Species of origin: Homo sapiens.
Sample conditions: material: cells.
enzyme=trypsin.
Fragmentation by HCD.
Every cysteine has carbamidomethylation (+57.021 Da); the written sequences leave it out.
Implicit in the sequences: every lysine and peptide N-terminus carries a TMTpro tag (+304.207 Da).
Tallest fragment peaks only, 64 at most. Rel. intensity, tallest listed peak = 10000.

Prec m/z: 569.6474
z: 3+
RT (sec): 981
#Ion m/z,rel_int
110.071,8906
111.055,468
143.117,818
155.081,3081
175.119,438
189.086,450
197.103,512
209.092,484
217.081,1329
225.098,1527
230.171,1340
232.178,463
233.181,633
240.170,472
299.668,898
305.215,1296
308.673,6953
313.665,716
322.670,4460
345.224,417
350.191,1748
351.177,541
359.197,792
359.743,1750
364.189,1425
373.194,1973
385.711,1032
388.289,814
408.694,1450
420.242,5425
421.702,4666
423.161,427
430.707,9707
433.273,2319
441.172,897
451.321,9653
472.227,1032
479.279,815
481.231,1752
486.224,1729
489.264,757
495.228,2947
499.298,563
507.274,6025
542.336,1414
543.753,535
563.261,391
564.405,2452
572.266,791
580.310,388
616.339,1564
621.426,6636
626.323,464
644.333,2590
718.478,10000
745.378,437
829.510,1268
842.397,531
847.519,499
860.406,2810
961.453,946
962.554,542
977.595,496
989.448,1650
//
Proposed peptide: DSHTDEPGIK, 99%
Error: +4.2 ppm
Bond coverage: 9 of 9
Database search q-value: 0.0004
Peak assignments:
immonium H	110.071
int. PG	155.081
int. TD-CO	189.086
int. SH-CO	197.103
int. TD	217.081
int. SH	225.098
tag ion	305.215
b3-H2O^2	313.665
b3^2	322.670
y4^2	359.743
b4-H2O^2	364.189
b4^2	373.194
b1	420.242
b5-H2O^2	421.702
b5^2	430.707
int. SHTD	441.172
y1	451.321
a2	479.279
b6-H2O^2	486.224
b2-H2O	489.264
b6^2	495.228
b2	507.274
b7^2	543.753
b8-H2O^2	563.261
y2	564.405
b8^2	572.266
a3	616.339
y3	621.426
b3-H2O	626.323
b3	644.333
y4	718.478
b4	745.378
y5-H2O	829.510
b5-H2O	842.397
y5	847.519
b5	860.406
a6	961.453
y6	962.554
b6	989.448